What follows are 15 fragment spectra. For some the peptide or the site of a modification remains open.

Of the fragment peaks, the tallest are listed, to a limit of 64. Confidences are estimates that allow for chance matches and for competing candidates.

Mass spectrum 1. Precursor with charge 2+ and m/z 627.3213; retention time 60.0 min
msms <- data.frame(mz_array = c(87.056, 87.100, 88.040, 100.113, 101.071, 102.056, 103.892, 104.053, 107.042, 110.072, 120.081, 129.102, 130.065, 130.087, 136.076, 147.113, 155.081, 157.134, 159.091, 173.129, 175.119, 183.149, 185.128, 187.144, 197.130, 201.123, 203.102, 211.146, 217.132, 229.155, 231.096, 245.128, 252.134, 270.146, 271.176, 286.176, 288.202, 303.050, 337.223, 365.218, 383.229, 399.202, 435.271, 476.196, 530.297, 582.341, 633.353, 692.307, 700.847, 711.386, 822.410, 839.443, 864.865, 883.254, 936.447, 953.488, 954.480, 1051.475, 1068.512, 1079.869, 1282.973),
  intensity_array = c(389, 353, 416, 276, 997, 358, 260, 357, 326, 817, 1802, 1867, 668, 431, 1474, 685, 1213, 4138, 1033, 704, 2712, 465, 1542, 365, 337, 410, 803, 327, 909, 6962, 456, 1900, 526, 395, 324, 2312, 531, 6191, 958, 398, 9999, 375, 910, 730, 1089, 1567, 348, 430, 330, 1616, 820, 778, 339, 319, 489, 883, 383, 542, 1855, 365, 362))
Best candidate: ALDNQEFFIR as its M+1 isotope
Confidence: 0.99
What each peak is: 175.119: y1; 288.202: y2; 435.271: y3; 582.341: y4; 711.386: y5; 839.443: y6; 953.488: y7; 1068.512: y8; 185.128: b2; 271.176: y2-NH3; 822.410: y6-NH3; 936.447: y7-NH3; 1051.475: y8-NH3; 157.134: a2; 87.056: imm. N; 88.040: imm. D; 101.071: imm. Q; 102.056: imm. E; 120.081: imm. F

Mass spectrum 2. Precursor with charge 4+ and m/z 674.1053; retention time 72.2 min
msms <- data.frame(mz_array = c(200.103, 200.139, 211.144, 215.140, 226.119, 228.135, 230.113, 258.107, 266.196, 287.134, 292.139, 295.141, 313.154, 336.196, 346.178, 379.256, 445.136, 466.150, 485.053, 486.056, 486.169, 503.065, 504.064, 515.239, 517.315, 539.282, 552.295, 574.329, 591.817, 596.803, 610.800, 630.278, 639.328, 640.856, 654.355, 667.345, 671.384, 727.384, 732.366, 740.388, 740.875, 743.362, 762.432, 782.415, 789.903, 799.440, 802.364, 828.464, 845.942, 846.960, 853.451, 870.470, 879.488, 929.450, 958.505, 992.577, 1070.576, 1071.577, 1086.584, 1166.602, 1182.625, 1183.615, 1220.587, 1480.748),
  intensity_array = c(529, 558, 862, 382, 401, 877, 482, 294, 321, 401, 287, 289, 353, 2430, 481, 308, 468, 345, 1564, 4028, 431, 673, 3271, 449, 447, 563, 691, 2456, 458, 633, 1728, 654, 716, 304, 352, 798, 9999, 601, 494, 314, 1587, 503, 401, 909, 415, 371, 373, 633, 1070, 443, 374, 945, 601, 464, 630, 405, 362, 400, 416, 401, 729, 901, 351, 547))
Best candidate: DAKAEDIVSPGHIFPLMAQPGGTLAR as its M+2 isotope
Confidence: 0.99
What each peak is: 517.315: y5; 574.329: y6; 671.384: y7; 336.196: y7++; 799.440: y8; 870.470: y9; 515.239: b5; 630.278: b6; 743.362: b7; 929.450: b9; 1220.587: b12; 610.800: b12++; 667.345: b13++; 1480.748: b14; 740.875: b14++; 845.942: b16++; 654.355: y7-NH3; 782.415: y8-NH3; 853.451: y9-NH3; 732.366: b14-NH3++; 200.103: int AQ; 200.139: int AK; 211.144: int PL; 215.140: int TL; 226.119: int QP; 292.139: int PGH; 552.295: int PGHIF

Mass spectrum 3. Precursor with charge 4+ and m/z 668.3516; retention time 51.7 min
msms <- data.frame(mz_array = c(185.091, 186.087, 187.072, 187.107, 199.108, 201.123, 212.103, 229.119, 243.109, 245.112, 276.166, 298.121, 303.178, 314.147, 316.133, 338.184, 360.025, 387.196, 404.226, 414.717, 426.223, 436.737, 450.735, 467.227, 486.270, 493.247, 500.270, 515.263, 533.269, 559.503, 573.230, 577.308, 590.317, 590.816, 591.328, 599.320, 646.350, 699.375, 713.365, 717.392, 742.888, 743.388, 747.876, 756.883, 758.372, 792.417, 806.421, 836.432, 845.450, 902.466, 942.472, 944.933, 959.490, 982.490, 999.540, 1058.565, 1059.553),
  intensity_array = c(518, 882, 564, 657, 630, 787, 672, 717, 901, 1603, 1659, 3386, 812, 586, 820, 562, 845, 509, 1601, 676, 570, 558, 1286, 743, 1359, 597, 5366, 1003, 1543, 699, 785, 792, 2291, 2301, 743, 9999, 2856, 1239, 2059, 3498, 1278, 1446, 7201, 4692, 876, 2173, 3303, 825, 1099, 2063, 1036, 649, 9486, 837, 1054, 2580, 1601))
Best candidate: RRTESAQAVPTPMSVIGGQALESQR as its M+1 isotope
Confidence: 0.90
What each peak is: 303.178: y2; 1058.565: y10; 450.735: b8++; 999.540: b9; 500.270: b9++; 599.320: b11++; 713.365: b13++; 756.883: b14++; 806.421: b15++; 590.317: b11-H2O++; 747.876: b14-H2O++; 186.087: int GQ; 187.107: int SV; 199.108: int PT; 243.109: int GGQ; 298.121: int PMS-H2O; 314.147: int GGQA; 316.133: int PMS; 387.196: int RTE; 590.816: b11-H2O++ isotope

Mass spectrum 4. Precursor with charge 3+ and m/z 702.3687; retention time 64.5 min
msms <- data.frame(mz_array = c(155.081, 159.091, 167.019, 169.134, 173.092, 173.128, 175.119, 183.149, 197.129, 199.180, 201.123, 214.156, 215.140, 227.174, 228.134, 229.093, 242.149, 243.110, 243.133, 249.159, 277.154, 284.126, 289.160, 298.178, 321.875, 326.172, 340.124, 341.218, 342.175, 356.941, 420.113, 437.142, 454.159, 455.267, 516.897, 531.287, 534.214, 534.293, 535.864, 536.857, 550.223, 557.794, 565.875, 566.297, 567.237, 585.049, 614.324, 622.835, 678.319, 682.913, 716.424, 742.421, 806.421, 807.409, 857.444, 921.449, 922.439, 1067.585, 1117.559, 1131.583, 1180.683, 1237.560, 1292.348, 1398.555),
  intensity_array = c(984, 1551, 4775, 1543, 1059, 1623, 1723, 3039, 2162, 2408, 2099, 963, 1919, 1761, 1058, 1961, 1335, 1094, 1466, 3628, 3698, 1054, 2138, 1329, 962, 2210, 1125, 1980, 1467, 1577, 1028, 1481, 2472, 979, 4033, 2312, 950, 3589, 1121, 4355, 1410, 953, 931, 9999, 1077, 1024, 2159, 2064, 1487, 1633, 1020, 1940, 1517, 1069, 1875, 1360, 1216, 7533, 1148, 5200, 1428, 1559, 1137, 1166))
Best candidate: GGQNNLLYLPLDKM(ox)IEGGR as its M+1 isotope
Confidence: 0.98
What each peak is: 175.119: y1; 289.160: y3; 531.287: y5; 678.319: y6; 806.421: y7; 921.449: y8; 1131.583: y10; 566.297: y10++; 622.835: y11++; 243.110: b3; 742.421: y7-CH4SO; 857.444: y8-CH4SO; 1067.585: y10-CH4SO; 534.293: y10-CH4SO++; 614.324: y11-NH3++; 340.124: b4-NH3; 454.159: b5-NH3; 326.172: int PLD; 341.218: int NLL; 342.175: int NNL

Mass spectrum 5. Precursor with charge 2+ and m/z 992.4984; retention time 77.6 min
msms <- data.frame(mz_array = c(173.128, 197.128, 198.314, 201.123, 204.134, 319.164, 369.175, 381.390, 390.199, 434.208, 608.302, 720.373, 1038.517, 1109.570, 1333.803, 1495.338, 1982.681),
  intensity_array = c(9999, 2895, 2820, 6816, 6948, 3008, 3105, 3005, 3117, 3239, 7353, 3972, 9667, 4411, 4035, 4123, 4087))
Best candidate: TVFADNLNAPYGLAFAN(deam)GK
Confidence: 0.90
What each peak is: 204.134: y2; 319.164: y3; 390.199: y4; 608.302: y6; 1038.517: y10; 1109.570: y11; 201.123: b2; 173.128: a2

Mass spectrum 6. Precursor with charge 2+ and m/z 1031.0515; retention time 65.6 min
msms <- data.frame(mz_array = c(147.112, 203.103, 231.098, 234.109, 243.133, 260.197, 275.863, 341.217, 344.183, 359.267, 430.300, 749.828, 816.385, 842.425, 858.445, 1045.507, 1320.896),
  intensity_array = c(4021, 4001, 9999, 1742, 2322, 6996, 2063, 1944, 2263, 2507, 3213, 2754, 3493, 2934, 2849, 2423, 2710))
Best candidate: TEIEGSGVLC(cam)KEDIVAVLK as its M+1 isotope
Confidence: 0.90
What each peak is: 147.112: y1; 260.197: y2; 359.267: y3; 430.300: y4; 231.098: b2; 344.183: b3; 842.425: b16-H2O++; 203.103: a2; 243.133: int EI

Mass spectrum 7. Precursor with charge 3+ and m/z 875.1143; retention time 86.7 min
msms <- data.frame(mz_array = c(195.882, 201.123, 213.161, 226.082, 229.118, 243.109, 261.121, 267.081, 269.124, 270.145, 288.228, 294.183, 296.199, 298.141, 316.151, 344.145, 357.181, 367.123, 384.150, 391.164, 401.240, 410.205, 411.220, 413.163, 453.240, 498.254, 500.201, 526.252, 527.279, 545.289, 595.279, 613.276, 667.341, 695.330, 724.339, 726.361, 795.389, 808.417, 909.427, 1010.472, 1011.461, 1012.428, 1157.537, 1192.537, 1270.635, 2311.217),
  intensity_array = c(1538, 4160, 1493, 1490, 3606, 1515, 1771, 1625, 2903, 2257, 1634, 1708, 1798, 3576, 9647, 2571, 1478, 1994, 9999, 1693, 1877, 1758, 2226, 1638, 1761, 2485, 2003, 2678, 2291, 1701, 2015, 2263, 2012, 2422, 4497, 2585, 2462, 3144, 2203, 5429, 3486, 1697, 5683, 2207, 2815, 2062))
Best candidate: VASSSLIPGNDPTLLFTNAGMNQFK as its M+1 isotope
Confidence: 0.90
What each peak is: 294.183: y2; 724.339: y6; 795.389: y7; 909.427: y8; 1010.472: y9; 1157.537: y10; 1270.635: y11; 545.289: b6; 527.279: b6-H2O; 243.109: int NAG; 269.124: int PGN; 384.150: int PGND; 401.240: int SSLI

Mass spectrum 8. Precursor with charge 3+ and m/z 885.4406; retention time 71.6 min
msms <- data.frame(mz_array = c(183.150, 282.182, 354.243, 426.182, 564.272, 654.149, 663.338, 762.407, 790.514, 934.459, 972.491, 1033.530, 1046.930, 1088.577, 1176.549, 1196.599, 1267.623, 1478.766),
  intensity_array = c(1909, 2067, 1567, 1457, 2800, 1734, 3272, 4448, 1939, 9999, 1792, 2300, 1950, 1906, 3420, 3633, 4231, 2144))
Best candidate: QIEEMRGQGFPIAYVGDVVGTGSSR as its M+1 isotope
Confidence: 0.90
What each peak is: 564.272: y6; 663.338: y7; 762.407: y8; 934.459: y10; 1033.530: y11; 1196.599: y12; 1267.623: y13; 1176.549: b10; 282.182: int PIA

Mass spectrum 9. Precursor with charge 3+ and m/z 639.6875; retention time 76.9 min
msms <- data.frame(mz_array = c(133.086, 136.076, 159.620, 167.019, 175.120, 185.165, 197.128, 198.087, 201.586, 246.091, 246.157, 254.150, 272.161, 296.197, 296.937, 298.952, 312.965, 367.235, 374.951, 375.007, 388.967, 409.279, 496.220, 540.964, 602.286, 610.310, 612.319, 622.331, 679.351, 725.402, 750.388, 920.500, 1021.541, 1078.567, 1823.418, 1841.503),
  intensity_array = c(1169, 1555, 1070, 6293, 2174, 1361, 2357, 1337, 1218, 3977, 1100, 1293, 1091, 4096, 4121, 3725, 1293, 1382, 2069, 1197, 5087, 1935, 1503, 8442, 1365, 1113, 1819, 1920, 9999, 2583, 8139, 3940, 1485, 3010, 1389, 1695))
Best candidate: MNAPVVIIGTGLAGYNVAR as its M+1 isotope
Confidence: 0.99
What each peak is: 175.120: y1; 246.157: y2; 622.331: y5; 679.351: y6; 750.388: y7; 920.500: y9; 1021.541: y10; 1078.567: y11; 246.091: b2; 612.319: b6; 725.402: b7; 496.220: b5-NH3; 197.128: int PV; 254.150: int IGT-H2O; 272.161: int IGT; 296.197: int PVV; 367.235: int APVV; 409.279: int PVVI; 136.076: imm. Y

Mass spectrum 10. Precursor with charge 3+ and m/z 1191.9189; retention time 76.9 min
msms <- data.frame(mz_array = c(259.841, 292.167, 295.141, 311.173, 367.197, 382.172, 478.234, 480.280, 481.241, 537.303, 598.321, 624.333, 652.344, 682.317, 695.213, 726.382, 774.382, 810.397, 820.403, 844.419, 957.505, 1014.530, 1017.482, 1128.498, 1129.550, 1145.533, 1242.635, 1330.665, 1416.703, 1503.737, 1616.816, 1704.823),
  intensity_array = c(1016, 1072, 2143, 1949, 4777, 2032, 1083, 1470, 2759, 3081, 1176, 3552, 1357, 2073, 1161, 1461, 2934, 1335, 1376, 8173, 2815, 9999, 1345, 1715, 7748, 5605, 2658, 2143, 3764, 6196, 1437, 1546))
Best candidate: GDYKPNVNEQPGSASVVQSISSSLN(deam)GIGYSGIGYK
Confidence: 0.90
What each peak is: 367.197: y3; 480.280: y4; 537.303: y5; 624.333: y6; 844.419: y8; 957.505: y9; 1014.530: y10; 1129.550: y11; 1242.635: y12; 1416.703: y14; 1503.737: y15; 1616.816: y16; 774.382: b7; 1145.533: b10; 292.167: y2-H2O; 1128.498: b10-NH3; 311.173: int PNV; 682.317: int PNVNEQ

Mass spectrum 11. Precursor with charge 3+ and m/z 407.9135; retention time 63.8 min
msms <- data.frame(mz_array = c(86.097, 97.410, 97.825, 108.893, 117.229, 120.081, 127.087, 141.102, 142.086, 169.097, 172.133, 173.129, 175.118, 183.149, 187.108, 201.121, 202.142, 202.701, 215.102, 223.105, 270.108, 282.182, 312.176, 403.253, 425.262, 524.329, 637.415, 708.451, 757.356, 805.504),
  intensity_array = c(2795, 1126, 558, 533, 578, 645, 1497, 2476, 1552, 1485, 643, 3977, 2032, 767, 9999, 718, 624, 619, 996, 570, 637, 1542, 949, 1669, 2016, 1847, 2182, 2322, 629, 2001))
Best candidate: DVSLPALVLHR as its M+2 isotope
Confidence: 0.99
What each peak is: 175.118: y1; 312.176: y2; 425.262: y3; 524.329: y4; 637.415: y5; 708.451: y6; 805.504: y7; 403.253: y7++; 215.102: b2; 187.108: a2; 141.102: int PA-CO; 169.097: int PA; 173.129: int SL-CO; 201.121: int SL; 282.182: int LPA; 86.097: imm. L/I

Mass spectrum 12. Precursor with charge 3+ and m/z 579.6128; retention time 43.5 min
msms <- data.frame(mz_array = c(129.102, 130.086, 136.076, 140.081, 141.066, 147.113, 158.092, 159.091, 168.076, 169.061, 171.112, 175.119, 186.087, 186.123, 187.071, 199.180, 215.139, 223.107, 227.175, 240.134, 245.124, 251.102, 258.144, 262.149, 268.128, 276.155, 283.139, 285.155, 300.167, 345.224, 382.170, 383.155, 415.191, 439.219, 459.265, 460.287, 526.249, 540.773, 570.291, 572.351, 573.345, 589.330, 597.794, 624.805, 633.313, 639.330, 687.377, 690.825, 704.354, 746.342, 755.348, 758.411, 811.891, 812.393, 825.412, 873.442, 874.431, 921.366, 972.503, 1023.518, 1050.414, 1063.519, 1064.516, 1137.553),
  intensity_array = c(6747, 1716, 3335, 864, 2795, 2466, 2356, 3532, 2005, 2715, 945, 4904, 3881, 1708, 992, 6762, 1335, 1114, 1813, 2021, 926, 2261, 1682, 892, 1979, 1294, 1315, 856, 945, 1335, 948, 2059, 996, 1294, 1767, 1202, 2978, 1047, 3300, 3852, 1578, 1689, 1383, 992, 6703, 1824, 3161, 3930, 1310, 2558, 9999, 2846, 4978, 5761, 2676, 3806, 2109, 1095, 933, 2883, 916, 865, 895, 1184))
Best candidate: ANNN(deam)GKNPTWLSYEK
Confidence: 0.75
Could also be: ANN(deam)NGKNPTWLSYEK (0.15); other (0.10)
What each peak is under the best match: 147.113: y1; 276.155: y2; 439.219: y3; 526.249: y4; 639.330: y5; 825.412: y6; 1023.518: y8; 1137.553: y9; 186.087: b2; 129.102: y1-H2O; 130.086: y1-NH3; 258.144: y2-H2O; 168.076: b2-H2O; 169.061: b2-NH3; 158.092: a2; 300.167: int GKN; 415.191: int NN(deam)GK; 136.076: imm. Y; 159.091: imm. W

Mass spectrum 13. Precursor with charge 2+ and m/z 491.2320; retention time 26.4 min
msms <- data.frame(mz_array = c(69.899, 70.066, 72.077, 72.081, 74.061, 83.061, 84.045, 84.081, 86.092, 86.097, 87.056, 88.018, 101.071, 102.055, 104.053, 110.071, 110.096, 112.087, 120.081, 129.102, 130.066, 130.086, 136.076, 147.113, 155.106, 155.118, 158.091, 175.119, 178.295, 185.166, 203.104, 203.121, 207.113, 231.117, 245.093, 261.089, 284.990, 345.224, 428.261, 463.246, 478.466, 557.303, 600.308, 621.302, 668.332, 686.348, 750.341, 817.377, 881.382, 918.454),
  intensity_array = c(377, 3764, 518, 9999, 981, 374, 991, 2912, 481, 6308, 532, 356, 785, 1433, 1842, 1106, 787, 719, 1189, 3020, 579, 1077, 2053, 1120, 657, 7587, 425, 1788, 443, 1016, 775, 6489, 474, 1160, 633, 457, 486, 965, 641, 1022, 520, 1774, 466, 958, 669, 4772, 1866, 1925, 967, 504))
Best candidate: VMEEM(ox)GLR as its M+1 isotope
Confidence: 0.80
Could also be: other (0.20)
What each peak is: 175.119: y1; 345.224: y3; 621.302: y5; 750.341: y6; 881.382: y7; 231.117: b2; 158.091: y1-NH3; 428.261: y4-CH4SO; 557.303: y5-CH4SO; 686.348: y6-CH4SO; 203.121: a2; 72.081: imm. V; 84.045: imm. E-H2O; 86.097: imm. L/I; 102.055: imm. E; 104.053: imm. M; 112.087: imm. R-NH3

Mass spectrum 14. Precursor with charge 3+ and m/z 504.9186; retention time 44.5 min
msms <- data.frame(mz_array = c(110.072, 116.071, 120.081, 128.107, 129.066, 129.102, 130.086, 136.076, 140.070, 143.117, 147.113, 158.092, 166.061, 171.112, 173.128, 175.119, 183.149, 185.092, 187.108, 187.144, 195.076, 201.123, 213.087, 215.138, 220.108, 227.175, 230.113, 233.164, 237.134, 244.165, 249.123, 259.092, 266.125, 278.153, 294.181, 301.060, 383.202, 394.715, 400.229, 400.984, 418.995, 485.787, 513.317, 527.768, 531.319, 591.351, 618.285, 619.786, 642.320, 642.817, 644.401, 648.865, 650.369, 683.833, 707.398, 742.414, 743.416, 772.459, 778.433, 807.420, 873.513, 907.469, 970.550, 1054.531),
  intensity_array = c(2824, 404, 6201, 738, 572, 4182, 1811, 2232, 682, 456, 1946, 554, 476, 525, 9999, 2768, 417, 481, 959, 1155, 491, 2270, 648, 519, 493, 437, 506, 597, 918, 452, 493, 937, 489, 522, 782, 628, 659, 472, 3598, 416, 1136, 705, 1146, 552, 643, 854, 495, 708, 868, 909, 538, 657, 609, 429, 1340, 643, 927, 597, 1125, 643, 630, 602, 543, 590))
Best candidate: TPEEFEAGHLPGAR as its M+2 isotope
Confidence: 0.99
What each peak is: 175.119: y1; 400.229: y4; 513.317: y5; 650.369: y6; 707.398: y7; 778.433: y8; 907.469: y9; 1054.531: y10; 527.768: y10++; 158.092: y1-NH3; 383.202: y4-NH3; 171.112: a2; 266.125: int AGH; 110.072: imm. H; 120.081: imm. F

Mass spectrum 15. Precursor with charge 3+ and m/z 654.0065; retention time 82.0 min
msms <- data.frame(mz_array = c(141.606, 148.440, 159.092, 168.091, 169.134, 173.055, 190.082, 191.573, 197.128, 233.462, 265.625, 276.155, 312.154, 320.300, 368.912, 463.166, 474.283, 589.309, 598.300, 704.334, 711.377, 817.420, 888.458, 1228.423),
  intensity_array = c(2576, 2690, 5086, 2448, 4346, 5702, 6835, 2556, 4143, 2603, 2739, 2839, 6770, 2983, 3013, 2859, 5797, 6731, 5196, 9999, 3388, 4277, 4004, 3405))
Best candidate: KDAPWLTSTAALDDLWR as its M+1 isotope
Confidence: 0.90
What each peak is: 474.283: y3; 589.309: y4; 704.334: y5; 817.420: y6; 888.458: y7; 598.300: b5; 711.377: b6; 159.092: imm. W

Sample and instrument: Protease: trypsin. How were the spectra acquired? On Q Exactive, using HCD.